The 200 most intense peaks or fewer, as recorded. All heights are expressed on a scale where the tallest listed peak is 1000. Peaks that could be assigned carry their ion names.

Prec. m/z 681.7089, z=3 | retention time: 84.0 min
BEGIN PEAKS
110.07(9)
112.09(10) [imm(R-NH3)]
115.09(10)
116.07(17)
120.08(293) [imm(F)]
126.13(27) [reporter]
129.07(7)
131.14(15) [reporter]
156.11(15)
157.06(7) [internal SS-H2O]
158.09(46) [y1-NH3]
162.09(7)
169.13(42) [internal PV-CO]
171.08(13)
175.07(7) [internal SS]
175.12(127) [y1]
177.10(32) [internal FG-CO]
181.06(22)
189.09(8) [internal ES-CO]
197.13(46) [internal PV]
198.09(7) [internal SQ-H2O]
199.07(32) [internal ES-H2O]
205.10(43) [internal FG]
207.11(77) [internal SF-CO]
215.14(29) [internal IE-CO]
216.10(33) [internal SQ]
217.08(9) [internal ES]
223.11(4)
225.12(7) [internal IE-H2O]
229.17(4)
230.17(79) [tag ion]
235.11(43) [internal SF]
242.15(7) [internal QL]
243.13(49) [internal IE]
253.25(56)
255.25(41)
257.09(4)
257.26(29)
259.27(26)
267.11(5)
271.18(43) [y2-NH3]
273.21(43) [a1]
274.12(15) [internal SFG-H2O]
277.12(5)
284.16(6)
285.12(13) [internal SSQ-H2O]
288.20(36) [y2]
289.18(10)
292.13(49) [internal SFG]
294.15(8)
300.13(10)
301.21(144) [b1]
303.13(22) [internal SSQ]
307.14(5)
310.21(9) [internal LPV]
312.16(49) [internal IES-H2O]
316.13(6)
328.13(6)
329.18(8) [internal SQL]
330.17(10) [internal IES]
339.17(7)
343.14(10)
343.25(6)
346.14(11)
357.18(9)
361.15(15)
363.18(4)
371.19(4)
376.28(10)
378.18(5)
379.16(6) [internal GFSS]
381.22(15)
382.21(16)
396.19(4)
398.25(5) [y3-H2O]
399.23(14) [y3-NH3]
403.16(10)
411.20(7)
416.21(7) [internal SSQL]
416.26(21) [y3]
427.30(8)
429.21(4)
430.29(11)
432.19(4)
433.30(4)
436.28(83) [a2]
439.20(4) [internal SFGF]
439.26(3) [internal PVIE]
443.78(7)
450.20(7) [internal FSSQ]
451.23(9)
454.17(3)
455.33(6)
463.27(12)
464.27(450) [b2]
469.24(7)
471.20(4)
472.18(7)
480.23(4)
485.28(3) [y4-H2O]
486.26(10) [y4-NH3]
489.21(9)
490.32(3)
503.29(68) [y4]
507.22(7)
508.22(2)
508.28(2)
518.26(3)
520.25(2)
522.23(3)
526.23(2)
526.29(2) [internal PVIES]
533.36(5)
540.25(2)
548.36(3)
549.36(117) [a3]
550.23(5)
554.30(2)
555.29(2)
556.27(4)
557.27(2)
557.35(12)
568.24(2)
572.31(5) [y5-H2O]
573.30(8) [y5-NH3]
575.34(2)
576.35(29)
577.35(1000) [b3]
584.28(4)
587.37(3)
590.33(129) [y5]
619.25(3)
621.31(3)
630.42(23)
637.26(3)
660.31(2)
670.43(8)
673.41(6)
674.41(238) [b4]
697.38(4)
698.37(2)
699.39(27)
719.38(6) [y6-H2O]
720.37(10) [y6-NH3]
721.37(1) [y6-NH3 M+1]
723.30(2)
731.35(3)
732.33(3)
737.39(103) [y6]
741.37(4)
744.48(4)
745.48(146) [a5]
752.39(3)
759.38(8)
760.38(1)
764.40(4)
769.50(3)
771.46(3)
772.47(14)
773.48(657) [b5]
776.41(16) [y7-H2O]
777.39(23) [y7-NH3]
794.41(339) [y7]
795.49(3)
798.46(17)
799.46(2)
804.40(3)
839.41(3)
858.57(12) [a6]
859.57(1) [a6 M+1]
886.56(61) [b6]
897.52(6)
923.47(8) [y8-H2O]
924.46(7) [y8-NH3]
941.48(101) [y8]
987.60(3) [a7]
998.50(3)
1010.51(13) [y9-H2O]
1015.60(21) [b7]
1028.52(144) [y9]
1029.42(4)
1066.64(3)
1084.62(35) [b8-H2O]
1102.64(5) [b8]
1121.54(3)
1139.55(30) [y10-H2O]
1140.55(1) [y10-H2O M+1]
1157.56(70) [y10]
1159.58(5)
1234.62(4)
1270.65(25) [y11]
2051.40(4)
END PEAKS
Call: (tmt)-AYLPVIESFGFSSQLR
Reliability: high, 99%
Close rivals: none found
Formula: C93[13C]4H148N21[15N]O26
Calculated mass: 2042.1040 Da
Matched intensity: 87%
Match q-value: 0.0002
Measured neutral mass: 2042.105 Da

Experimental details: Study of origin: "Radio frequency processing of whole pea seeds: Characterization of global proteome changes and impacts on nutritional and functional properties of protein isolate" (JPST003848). Sample origin: Lathyrus oleraceus subsp. oleraceus. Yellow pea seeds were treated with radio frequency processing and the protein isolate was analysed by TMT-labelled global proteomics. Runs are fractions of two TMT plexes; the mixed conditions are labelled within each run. The sample: material: seed protein isolate. Digestion: trypsin. Source instrument: Q Exactive.